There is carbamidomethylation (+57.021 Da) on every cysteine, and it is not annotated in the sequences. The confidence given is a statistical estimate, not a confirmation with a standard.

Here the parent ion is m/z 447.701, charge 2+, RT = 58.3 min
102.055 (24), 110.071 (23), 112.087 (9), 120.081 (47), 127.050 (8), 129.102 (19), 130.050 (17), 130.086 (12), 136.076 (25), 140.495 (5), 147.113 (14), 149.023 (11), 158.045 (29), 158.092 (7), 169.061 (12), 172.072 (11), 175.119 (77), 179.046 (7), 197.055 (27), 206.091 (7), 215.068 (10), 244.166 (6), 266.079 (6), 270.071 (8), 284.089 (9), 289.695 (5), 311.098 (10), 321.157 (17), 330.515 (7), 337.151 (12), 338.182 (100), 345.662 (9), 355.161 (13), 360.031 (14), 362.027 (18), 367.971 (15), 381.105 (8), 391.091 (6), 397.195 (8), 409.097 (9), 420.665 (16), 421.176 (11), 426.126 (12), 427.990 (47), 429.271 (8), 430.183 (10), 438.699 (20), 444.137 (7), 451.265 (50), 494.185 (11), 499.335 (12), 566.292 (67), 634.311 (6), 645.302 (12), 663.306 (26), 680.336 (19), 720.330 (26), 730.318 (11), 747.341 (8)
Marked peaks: {"E immonium": 102.055, "R-NH3 immonium": 112.087, "a1": 130.050, "Y immonium": 136.076, "b1": 158.045, "y1-NH3": 158.092, "int(GN)": 172.072, "y1": 175.119, "b2-H2O": 197.055, "b2": 215.068, "b3-H2O": 311.098, "y2-NH3": 321.157, "y2": 338.182, "b4-H2O": 426.126, "prec-H2O^2+": 438.699, "b4": 444.137, "y3": 451.265, "y4": 566.292, "y5-NH3": 663.306, "y5": 680.336, "y6-NH3": 720.330}
Call: [+27.9949]-EGNDLYR (probable)
PTMs: formylation on the N-terminus
Explained intensity: 56%
Protein match: ATP synthase subunit beta, mitochondrial (ATP2, P00830)
Residues the ladder does not order: none

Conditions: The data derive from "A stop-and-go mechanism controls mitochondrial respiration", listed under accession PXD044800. Biological source: Saccharomyces cerevisiae. The study asks how assembly of respiratory complex IV and ATP synthase (complex V) is coordinated in yeast mitochondria, identifying the protein Mra1 as a brake on complex IV assembly. Mitochondria from wild-type and knockout yeast were analysed by complexome profiling (blue-native gel slices) and by differential label-free proteomics of triplicate mitochondrial preparations. Experimental condition: material: mitochondria. Digestion enzyme: trypsin. Measured on Orbitrap Exploris 480.